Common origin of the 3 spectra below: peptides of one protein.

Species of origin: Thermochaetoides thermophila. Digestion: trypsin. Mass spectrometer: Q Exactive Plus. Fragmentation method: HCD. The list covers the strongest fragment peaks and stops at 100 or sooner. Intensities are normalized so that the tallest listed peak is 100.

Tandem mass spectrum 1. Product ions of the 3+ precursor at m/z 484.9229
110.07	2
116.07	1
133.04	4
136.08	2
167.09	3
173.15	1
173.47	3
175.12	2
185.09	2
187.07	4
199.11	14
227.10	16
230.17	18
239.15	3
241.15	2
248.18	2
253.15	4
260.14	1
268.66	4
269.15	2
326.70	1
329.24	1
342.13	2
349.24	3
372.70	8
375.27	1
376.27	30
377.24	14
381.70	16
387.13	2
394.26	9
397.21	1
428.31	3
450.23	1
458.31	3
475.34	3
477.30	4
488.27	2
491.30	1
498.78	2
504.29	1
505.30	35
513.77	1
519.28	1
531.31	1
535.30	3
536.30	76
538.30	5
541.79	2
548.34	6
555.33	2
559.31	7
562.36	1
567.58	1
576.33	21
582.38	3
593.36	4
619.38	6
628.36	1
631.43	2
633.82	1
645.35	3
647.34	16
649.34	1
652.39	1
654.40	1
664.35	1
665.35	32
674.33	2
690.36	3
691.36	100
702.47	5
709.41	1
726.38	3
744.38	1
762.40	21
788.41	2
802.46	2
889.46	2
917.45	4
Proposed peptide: [TMT6plex]-FQADPEC[Carbamidomethyl]K[TMT6plex]
Certainty: 0.99
Alternative assignments: n/a
Interpreted peaks: 133.04 imm C(cam) | 187.07 int AD | 199.11 int PE-CO | 227.10 int PE | 230.17 whole tag | 260.14 y2-NH3^2 | 268.66 y2^2 | 342.13 int DPE | 349.24 a1 | 372.70 y4-H2O^2 | 376.27 y1 | 377.24 b1 | 381.70 y4^2 | 387.13 int PEC[Carbamidomethyl] | 477.30 a2 | 488.27 b2-NH3 | 505.30 b2 | 519.28 y2-NH3 | 536.30 y2 | 548.34 a3 | 559.31 b3-NH3 | 576.33 b3 | 647.34 y3-H2O | 665.35 y3 | 674.33 b4-NH3 | 691.36 b4 | 762.40 y4 | 788.41 b5 | 889.46 a6 | 917.45 b6

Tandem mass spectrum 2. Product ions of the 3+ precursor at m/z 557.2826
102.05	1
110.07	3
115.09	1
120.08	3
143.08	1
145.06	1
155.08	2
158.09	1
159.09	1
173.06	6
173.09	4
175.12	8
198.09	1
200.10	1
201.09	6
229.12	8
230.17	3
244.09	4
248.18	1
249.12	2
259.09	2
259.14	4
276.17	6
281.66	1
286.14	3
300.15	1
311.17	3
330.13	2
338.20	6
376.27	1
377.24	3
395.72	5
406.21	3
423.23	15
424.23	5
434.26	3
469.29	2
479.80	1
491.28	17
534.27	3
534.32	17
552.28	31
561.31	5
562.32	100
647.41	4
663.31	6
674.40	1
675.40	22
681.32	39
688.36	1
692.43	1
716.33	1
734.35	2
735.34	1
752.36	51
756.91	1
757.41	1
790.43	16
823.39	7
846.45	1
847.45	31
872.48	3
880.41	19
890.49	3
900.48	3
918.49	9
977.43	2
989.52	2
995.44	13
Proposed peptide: [TMT6plex]-FGGALDGAAEEFTR
Certainty: 0.99
Alternative assignments: n/a
Interpreted peaks: 102.05 imm E | 115.09 int AA-CO | 120.08 imm F | 143.08 int AA | 145.06 int DG-CO | 158.09 y1-NH3 | 173.06 int DG | 173.09 int AE-CO | 175.12 y1 | 200.10 int GAA | 201.09 int AE | 229.12 int LD | 230.17 whole tag | 244.09 int DGA | 249.12 int FT | 259.09 int EE | 259.14 y2-NH3 | 276.17 y2 | 286.14 int LDG | 300.15 int ALD | 330.13 int AEE | 377.24 b1 | 406.21 y3-NH3 | 423.23 y3 | 434.26 b2 | 491.28 b3 | 534.27 y4-H2O | 534.32 a4 | 552.28 y4 | 562.32 b4 | 647.41 a5 | 663.31 y5-H2O | 675.40 b5 | 681.32 y5 | 734.35 y6-H2O | 752.36 y6 | 790.43 b6 | 823.39 y7 | 847.45 b7 | 880.41 y8 | 890.49 a8 | 900.48 b8-H2O | 918.49 b8 | 977.43 y9-H2O | 989.52 b9 | 995.44 y9

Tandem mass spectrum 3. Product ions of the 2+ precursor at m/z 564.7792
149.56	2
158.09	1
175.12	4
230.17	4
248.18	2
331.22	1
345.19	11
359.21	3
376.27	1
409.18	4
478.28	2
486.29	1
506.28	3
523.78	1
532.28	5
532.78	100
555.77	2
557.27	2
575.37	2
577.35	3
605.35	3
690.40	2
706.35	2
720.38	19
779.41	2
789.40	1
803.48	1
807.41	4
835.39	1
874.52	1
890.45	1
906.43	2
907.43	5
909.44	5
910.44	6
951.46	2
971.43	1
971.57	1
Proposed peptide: [TMT6plex]-EFVDSM[Oxidation]R
Certainty: 0.99
Alternative assignments: n/a
Interpreted peaks: 158.09 y1-NH3 | 175.12 y1 | 230.17 whole tag | 331.22 a1 | 345.19 y3-CH4SO | 359.21 b1 | 409.18 y3 | 478.28 a2 | 506.28 b2 | 532.78 precursor-CH4SO^2 | 555.77 precursor-H2O^2 | 577.35 a3 | 605.35 b3 | 706.35 y6-CH4SO | 720.38 b4 | 779.41 a5 | 789.40 b5-H2O | 807.41 b5 | 890.45 b6-CH4SO

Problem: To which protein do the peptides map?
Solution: ATP citrate synthase (CTHT_0015950, G0S246, Chaetomium thermophilum).

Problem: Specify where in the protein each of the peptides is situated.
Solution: FQADPECK (249-256), FGGALDGAAEEFTR (480-493), EFVDSMR (503-509).

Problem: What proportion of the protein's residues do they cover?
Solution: They account for 29 of the protein's 659 residues (4%).